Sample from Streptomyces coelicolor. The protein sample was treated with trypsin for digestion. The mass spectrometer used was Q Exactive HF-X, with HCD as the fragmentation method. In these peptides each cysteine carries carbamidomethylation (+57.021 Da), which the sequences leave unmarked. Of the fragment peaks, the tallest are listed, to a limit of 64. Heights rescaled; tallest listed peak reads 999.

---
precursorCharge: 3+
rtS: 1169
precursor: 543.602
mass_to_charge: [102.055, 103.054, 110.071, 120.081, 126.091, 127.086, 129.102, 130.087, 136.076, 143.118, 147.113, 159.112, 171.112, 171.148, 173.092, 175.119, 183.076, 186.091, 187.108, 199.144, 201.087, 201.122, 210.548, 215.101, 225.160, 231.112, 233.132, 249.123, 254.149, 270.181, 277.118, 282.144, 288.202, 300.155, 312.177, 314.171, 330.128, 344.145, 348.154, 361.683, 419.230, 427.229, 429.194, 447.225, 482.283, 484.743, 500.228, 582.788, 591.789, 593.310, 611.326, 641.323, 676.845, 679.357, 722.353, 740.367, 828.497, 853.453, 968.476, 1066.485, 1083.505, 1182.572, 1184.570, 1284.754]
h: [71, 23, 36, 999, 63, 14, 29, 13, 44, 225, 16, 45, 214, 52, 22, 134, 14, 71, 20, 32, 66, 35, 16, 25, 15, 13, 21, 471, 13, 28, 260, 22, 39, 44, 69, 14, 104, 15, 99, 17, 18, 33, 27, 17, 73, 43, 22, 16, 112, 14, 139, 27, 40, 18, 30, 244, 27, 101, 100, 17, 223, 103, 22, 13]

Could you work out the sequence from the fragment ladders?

The precursor's neutral mass is 1627.784 Da, given m/z 543.602 and charge 3+.

y ions read from the C-terminal end; the starting point is water plus a proton (19.018):
y1 175.119: +156.101 = R
y2 312.177: +137.058 = H
y(n) 482.283: +170.106 = a mass that would fit A + V, or G + L/I
y(n) 611.326: +129.043 = E
y(n) 740.367: +129.041 = E
y(n) 853.453: +113.086 = L/I
y(n) 968.476: +115.023 = D
y(n) 1083.505: +115.029 = D
y(n) 1182.572: +99.067 = V
MH+ minus the last y ion: 446.22 = a gap of unknown composition

b series read N-terminus first; origin at a proton (1.007):
b2 277.118: +276.111 = a mass that would fit E + F
b3 348.154: +71.036 = A
b4 447.225: +99.071 = V

Putting the steps together: [276.111 Da]AVVDDLEE[170.106 Da]HR. This is not a full sequence. L is written for L/I.

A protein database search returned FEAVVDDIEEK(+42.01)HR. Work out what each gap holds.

- FE: calculated 276.111, observed 276.111
- K(+42.01): calculated 170.106, observed 170.106
Total: 1627.784 Da calculated, 1627.784 Da from the precursor.

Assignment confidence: 99%
Explained peaks:
| m/z | ion |
|---|---|
| 102.055 | imm(E) |
| 110.071 | imm(H) |
| 120.081 | imm(F) |
| 126.091 | imm(K(ac)-NH3) |
| 143.118 | imm(K(ac)) |
| 171.112 | internal-AV |
| 171.148 | internal-VV-CO |
| 173.092 | internal-EA-CO |
| 175.119 | y1 |
| 183.076 | internal-EA-H2O |
| 187.108 | internal-VD-CO |
| 199.144 | internal-VV |
| 201.087 | internal-EA |
| 215.101 | internal-VD |
| 233.132 | y3-NH3²⁺ |
| 249.123 | a2 |
| 270.181 | internal-AVV |
| 277.118 | b2 |
| 282.144 | internal-EK(+42.01)-H2O |
| 300.155 | internal-EK(+42.01) |
| 312.177 | y2 |
| 314.171 | internal-VVD |
| 330.128 | internal-VDD |
| 344.145 | internal-DDI |
| 348.154 | b3 |
| 361.683 | y5-H2O²⁺ |
| 419.230 | a4 |
| 427.229 | y6²⁺ |
| 429.194 | internal-EEK(+42.01) |
| 447.225 | b4 |
| 482.283 | y3 |
| 484.743 | y7²⁺ |
| 582.788 | y9-H2O²⁺ |
| 591.789 | y9²⁺ |
| 593.310 | y4-H2O |
| 611.326 | y4 |
| 641.323 | y10²⁺ |
| 676.845 | y11²⁺ |
| 722.353 | y5-H2O |
| 740.367 | y5 |
| 853.453 | y6 |
| 968.476 | y7 |
| 1066.485 | y8-NH3 |
| 1083.505 | y8 |
| 1182.572 | y9 |